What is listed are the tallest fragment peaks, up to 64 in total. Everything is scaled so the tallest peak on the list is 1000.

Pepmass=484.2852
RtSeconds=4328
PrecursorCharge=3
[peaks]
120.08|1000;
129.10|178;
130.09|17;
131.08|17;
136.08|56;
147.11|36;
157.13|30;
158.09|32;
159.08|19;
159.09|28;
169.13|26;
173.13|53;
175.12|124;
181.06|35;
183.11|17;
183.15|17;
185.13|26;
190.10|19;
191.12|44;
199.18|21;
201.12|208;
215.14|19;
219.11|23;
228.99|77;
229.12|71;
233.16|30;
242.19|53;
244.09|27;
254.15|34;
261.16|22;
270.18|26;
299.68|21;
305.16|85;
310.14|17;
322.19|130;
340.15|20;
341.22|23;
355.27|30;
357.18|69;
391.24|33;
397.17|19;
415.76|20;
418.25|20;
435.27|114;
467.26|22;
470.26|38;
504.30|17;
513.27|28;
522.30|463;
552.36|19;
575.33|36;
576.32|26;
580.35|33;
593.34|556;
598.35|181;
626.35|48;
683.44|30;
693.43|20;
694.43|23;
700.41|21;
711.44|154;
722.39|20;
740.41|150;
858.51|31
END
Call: LKLAGDLFASLFR
Match confidence: high, 98%
Modified residues: none; Chemical formula: C69H111N17O17; Monoisotopic mass: 1449.8344 Da; Share of listed intensity explained: 81%; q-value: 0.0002; Neutral mass: 1449.834 Da; Residues whose order the peaks leave open: L1-K2, G5-D6
Annotation:
m/z 120.08: immonium F
m/z 131.08: int. AS-CO
m/z 157.13: int. LA-CO
m/z 158.09: y1-NH3
m/z 159.08: int. AS
m/z 169.13: b3-H2O^2
m/z 173.13: int. SL-CO
m/z 175.12: y1
m/z 183.11: int. SL-H2O
m/z 185.13: int. LA
m/z 191.12: int. FA-CO
m/z 201.12: int. SL
m/z 219.11: int. FA
m/z 229.12: int. DL
m/z 233.16: b5-H2O^2
m/z 242.19: b2
m/z 244.09: int. AGD
m/z 261.16: int. LF
m/z 299.68: b6^2
m/z 305.16: y2-NH3
m/z 322.19: y2
m/z 355.27: b3
m/z 357.18: int. LAGD
m/z 418.25: y3-NH3
m/z 435.27: y3
m/z 504.30: y4-H2O
m/z 513.27: y9^2
m/z 522.30: y4
m/z 575.33: y5-H2O
m/z 580.35: b6-H2O
m/z 593.34: y5
m/z 598.35: b6
m/z 683.44: a7
m/z 693.43: b7-H2O
m/z 711.44: b7
m/z 740.41: y6
m/z 858.51: b8

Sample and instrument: Experimental condition: organism: Metallosphaera javensis; material: whole cells; treatment: none (host monoculture). enzyme=trypsin. The mass spectrometer used was Orbitrap Exploris 480, with HCD as the fragmentation method.